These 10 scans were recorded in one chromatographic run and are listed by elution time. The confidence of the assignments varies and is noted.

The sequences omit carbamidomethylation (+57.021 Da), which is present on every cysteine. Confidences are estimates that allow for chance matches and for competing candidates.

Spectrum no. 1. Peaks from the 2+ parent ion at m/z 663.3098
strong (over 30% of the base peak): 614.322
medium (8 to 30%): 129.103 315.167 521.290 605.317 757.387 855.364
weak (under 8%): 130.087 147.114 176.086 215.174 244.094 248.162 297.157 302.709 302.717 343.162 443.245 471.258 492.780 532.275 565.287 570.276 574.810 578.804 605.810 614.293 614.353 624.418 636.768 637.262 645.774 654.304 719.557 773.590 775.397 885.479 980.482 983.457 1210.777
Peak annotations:
  614.322 parent-H3PO4 2+
  129.103 y1-H2O
  757.387 y7-H3PO4
  521.290 y10-H3PO4 2+
  855.364 y7
  315.167 a4
  244.094 b3
  443.245 y8-H3PO4 2+
  343.162 b4
  248.162 y2
  885.479 y8-H3PO4
  147.114 y1
  578.804 y11-H3PO4 2+
  492.780 y9-H3PO4 2+
  570.276 y10 2+
  980.482 b10-H3PO4
  983.457 y8
  654.304 parent-H2O 2+
  532.275 y5-H3PO4
  471.258 b5
  130.087 y1-NH3
Putative peptide: ADGVKPQTNS[+79.9663]TK
Confidence in the match: 65%
Close rivals: ADGVKPQT[+79.9663]NSTK, 35%
The peaks do not settle the modification site.

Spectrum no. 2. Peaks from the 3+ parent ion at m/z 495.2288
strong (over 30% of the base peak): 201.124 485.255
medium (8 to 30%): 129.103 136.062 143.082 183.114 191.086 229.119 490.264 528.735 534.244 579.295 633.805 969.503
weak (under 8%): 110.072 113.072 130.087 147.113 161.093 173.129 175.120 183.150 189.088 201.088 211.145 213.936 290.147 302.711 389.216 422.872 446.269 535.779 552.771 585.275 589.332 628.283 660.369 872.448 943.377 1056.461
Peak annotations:
  201.124 a2
  485.255 y10-H3PO4 2+
  534.244 y10 2+
  129.103 y1-H2O
  229.119 b2
  579.295 y12-H3PO4 2+
  969.503 y10-H3PO4
  535.779 y11-H3PO4 2+
  161.093 internal-ST-CO
  147.113 y1
  872.448 y9-H3PO4
  628.283 y12 2+
  189.088 internal-ST
  130.087 y1-NH3
Putative peptide: DLSTPGLEKDS[+79.9663]GGK
Confidence in the match: 90%
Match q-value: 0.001

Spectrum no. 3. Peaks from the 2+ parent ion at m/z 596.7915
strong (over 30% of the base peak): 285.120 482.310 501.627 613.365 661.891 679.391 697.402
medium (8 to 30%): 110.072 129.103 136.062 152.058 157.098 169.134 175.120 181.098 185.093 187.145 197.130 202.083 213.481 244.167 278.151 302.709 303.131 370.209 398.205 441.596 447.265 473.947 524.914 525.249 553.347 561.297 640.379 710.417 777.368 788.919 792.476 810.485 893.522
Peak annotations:
  697.402 y7
  679.391 y7-H2O
  285.120 b3-H3PO4
  482.310 y4
  202.083 b2
  893.522 y9-H3PO4
  175.120 y1
  792.476 y8-H2O
  398.205 b4-H3PO4
  553.347 y5
  640.379 y6
  447.265 y9-H3PO4 2+
  810.485 y8
Putative peptide: SNT[+79.9663]IGSAPPLR
Confidence in the match: 65%
Close rivals: SNTIGS[+79.9663]APPLR, 35%
The peaks do not settle the modification site.

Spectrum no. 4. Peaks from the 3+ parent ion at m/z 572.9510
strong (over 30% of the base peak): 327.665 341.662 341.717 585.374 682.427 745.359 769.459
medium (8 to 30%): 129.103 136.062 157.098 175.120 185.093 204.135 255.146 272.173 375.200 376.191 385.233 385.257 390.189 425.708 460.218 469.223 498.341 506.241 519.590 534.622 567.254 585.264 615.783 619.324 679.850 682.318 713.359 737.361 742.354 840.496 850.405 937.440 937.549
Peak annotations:
  682.427 y6
  341.717 y6 2+
  585.374 y5
  769.459 y7
  341.662 b8-H3PO4 2+
  682.318 b8-H3PO4
  585.264 b7-H3PO4
  937.440 b11-H3PO4
  498.341 y4
  385.257 y3
  840.496 y8
  157.098 internal-SP-CO
  272.173 y2
  385.233 y7 2+
  175.120 y1
  937.549 y9
  850.405 b10-H3PO4
  390.189 b9-H3PO4 2+
  469.223 b11-H3PO4 2+
  185.093 internal-SP
  255.146 b3-H2O
  425.708 b10-H3PO4 2+
Putative peptide: KGSDGAS[+79.9663]PPASPSIIPR
Confidence in the match: 90%
Close rivals: KGS[+79.9663]DGASPPASPSIIPR, 10%
The peaks do not settle the modification site.

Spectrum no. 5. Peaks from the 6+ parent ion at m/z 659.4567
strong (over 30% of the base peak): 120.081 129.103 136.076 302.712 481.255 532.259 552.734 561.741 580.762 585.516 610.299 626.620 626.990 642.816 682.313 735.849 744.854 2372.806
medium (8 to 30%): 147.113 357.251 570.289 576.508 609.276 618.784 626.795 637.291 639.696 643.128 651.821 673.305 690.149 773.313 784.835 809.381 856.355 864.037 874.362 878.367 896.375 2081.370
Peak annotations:
  120.081 Imm-F
  735.849 y13-H3PO4 2+
  561.741 b10 2+
  136.076 Imm-Y
  129.103 y1-H2O
  552.734 b10-H2O 2+
  642.816 y11-H3PO4 2+
  682.313 b12 2+
  896.375 b8
  673.305 b12-H2O 2+
  643.128 parent-H3PO4 6+
  609.276 b11-H2O 2+
  878.367 b8-H2O
  147.113 y1
  357.251 y3
  784.835 y13 2+
  809.381 y14-H3PO4 2+
Putative peptide: EKEDAHADPEIQPMKEDDGTFGEYS[+79.9663]DAEDHKPLK
Confidence in the match: 55%

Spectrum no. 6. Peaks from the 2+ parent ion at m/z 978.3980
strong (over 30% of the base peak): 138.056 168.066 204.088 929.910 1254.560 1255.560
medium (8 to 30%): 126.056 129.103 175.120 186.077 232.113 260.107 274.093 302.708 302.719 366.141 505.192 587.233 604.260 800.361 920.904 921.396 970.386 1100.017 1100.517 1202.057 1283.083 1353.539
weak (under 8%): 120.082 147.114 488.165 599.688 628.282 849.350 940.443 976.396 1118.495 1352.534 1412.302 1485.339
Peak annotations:
  1254.560 y11-H3PO4
  604.260 b5
  505.192 b4
  232.113 a2
  260.107 b2
  587.233 b5-NH3
  175.120 y1
  1352.534 y11
  488.165 b4-NH3
Putative peptide: CVMNVPSLCGTDHT[+79.9663]ER
Confidence in the match: 40%
Close rivals: CVMNVPSLCGT[+79.9663]DHTER, 30%; CVMNVPS[+79.9663]LCGTDHTER, 20%
The peaks do not settle the modification site.

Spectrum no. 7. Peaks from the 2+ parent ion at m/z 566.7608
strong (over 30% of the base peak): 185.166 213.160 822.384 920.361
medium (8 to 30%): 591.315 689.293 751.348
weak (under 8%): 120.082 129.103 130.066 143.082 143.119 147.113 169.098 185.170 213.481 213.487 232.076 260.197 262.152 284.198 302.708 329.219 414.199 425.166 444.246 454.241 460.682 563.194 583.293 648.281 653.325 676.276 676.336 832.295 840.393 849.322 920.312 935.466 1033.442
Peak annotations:
  185.166 a2
  822.384 y7-H3PO4
  920.361 y7
  213.160 b2
  751.348 y6-H3PO4
  689.293 y5
  591.315 y5-H3PO4
  444.246 y4-H3PO4
  232.076 internal-AC
  935.466 y8-H3PO4
  849.322 y6
  284.198 b3
  329.219 y3-H3PO4
  832.295 y6-NH3
  1033.442 y8
  425.166 y6 2+
  147.113 y1
  129.103 y1-H2O
  120.082 Imm-F
  460.682 y7 2+
  260.197 y2
Putative peptide: VIACFDS[+79.9663]LK
Confidence in the match: 99%
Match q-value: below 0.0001

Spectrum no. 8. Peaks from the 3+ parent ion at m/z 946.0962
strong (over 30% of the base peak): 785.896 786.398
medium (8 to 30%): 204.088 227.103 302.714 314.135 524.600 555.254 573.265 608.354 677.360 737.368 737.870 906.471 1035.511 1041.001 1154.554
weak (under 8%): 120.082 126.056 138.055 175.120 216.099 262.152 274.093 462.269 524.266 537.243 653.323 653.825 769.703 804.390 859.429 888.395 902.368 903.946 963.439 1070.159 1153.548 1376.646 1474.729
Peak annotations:
  1035.511 y9
  677.360 y6
  906.471 y8
  175.120 y1
  462.269 y4
  216.099 b2
  262.152 y2
Putative peptide: SQSSEGVSSLSSS[+79.9663]PSNSLETQSQSLSR
Confidence in the match: 25%
Close rivals: SQS[+79.9663]SEGVSSLSSSPSNSLETQSQSLSR, 10%; SQSS[+79.9663]EGVSSLSSSPSNSLETQSQSLSR, 10%; SQSSEGVSSLSSSPSNS[+79.9663]LETQSQSLSR, 10%
The peaks do not settle the modification site.

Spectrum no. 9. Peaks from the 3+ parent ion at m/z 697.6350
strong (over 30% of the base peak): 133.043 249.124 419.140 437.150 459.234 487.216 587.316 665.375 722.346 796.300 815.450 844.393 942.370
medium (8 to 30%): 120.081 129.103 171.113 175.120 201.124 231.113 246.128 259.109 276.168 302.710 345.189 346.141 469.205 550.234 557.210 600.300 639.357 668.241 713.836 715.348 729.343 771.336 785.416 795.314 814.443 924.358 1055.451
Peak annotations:
  419.140 b3-H2O
  437.150 b3
  844.393 y7-H3PO4
  722.346 y13-H3PO4 2+
  133.043 Imm-C(cam)
  942.370 y7
  796.300 y6-NH3
  459.234 y4-H3PO4
  249.124 a2
  487.216 internal-PTSSN
  276.168 y2
  175.120 y1
  924.358 y7-H2O
  771.336 y13 2+
  600.300 internal-PTSSNI
  715.348 y6-H3PO4
  557.210 y4
  550.234 b4
  120.081 Imm-F
  795.314 y6-H2O
  345.189 y3-H3PO4
  668.241 y5-NH3
  1055.451 y8
  259.109 b2-H2O
Putative peptide: EFCIPTSSNIEQQNS[+79.9663]TR
Confidence in the match: 95%
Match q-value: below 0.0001

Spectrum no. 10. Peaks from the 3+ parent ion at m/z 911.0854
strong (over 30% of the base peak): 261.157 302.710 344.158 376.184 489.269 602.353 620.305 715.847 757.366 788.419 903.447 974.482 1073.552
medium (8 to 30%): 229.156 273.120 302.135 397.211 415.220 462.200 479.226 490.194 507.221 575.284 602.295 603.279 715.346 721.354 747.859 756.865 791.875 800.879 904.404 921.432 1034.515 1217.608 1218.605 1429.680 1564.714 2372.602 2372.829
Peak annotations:
  974.482 y9
  489.269 y4
  376.184 y3
  903.447 y8
  788.419 y7
  1073.552 y10
  757.366 y15-H3PO4 2+ isotope
  715.847 y14 2+ isotope
  602.353 y5
  344.158 b4
  620.305 b6
  261.157 y2
  1429.680 y14
  715.346 y14 2+
  756.865 y15-H3PO4 2+
  921.432 b9
  507.221 b5
  1218.605 y12 isotope
  273.120 b3
  490.194 b5-NH3
  602.295 b6-H2O
  904.404 b9-NH3
  1217.608 y12
  302.135 internal-TAE
  415.220 internal-LTAE
  1034.515 b10
  603.279 b6-NH3
  721.354 b7
  479.226 y9-NH3 2+
Putative peptide: TGNAYLTAELST[+79.9663]PDGSVADGEILDNK
Confidence in the match: 95%

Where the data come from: Derived from Homo sapiens. Conditions of this sample: material: brain tissue, perirhinal cortex; clinical group: Alzheimer's disease (Braak stage III-IV); extract: Fe(III)-IMAC phosphopeptide enrichment. Digestion was done with trypsin. Instrument used: Q Exactive HF. Fragmentation used: HCD.